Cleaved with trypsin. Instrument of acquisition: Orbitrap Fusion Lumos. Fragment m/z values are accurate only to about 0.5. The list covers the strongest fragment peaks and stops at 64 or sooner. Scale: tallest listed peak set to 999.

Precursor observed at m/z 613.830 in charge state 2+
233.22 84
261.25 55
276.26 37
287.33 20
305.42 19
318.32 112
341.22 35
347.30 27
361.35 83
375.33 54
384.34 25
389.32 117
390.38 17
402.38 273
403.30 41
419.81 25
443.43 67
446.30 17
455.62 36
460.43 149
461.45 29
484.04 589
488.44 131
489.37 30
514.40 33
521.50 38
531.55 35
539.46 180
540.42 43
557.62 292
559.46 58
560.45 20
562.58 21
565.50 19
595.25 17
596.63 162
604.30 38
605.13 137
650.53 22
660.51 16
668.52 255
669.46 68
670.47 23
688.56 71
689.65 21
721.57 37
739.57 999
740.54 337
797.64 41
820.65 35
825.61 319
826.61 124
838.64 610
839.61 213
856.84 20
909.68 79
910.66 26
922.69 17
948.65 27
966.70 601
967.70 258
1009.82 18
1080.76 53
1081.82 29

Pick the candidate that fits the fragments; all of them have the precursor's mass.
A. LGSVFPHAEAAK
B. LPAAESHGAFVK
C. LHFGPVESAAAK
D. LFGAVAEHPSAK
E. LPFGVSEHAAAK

D fits best. b and y ions matched: 5 for A, 4 for B, 7 for C, 23 for D and 5 for E.

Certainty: 99%
Assignments: 739.57: y(7), 838.64: y(8), 966.70: y(10), 484.04: y(10)++, 740.54: y(7) iso1, 825.61: b(8), 557.62: y(11)++, 402.38: y(4), 967.70: y(10) iso1, 668.52: y(6), 839.61: y(8) iso1, 539.46: y(5), 460.43: a(5), 605.13: precursor-H2O++, 488.44: b(5), 826.61: b(8) iso1, 389.32: b(4), 318.32: b(3), 233.22: a(2), 361.35: a(4), 909.68: y(9), 688.56: b(7), 669.46: y(6) iso1, 559.46: b(6), 261.25: b(2), 1080.76: b(11), 540.42: y(5) iso1, 403.30: y(4) iso1, 797.64: a(8), 521.50: y(5)-H2O, 721.57: y(7)-H2O, 820.65: y(8)-H2O, 531.55: a(6), 489.37: b(5) iso1, 1081.82: b(11) iso1, 948.65: y(10)-H2O, 910.66: y(9) iso1, 384.34: y(4)-H2O, 650.53: y(6)-H2O, 689.65: b(7) iso1, 560.45: b(6) iso1, 287.33: y(3)-H2O, 305.42: y(3), 922.69: b(9), 390.38: b(4) iso1